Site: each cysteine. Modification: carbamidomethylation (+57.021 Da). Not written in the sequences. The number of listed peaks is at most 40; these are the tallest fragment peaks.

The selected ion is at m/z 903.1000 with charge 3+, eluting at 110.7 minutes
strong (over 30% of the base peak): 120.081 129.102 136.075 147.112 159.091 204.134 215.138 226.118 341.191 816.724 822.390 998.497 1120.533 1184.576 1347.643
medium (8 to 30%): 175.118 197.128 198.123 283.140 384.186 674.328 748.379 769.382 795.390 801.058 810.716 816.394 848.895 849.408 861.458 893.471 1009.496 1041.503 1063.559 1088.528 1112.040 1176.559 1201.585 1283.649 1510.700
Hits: {"ELPQGTSGQLWYYGEHLFM[Oxidation]LHGK": 0.99}
Formula: C125H179N31O35S | Matched intensity: 72% | Protein match: Nucleolar protein 11 (NOL11, Q9H8H0) | Protein positions: 302-324 | Species: Homo sapiens | Measured neutral mass: 2706.278 Da | Order not shown by the fragments: E1-L2, P3-Q4, G5-T6, S7-L10, G14-H16, F18-L20
Marked peaks: 147.112: y1+ +K | 204.134: y2+ +G | 341.191: y3+ +H | 748.379: y6+ +FM[Oxidation]L | 861.458: y7+ +L | 1184.576: y10+ +GEH | 1347.643: y11+ +Y | 674.328: y11++ | 1510.700: y12+ +Y | 848.895: y13++ +W | 1041.503: y17++ | 1120.533: y19++ +GT | 822.390: y21+++ +PQ | 129.102: y1-H2O+ | 1063.559: y9-CH4SO+ | 1283.649: y11-CH4SO+ | 1009.496: y17-CH4SO++ | 1088.528: y19-CH4SO++ | 215.138: a2+ | 198.123: int PQ-CO | 226.118: int PQ | 283.140: int PQG | 384.186: int PQGT | 120.081: F immonium | 136.075: Y immonium | 159.091: W immonium

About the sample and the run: The sample originates from Homo sapiens. Experimental condition: run type: fraction series; strain: HEK293; material: cells; dose: 1 mg peptide; fraction: 04. The peptides come from proteins digested with trypsin. These are HCD spectra.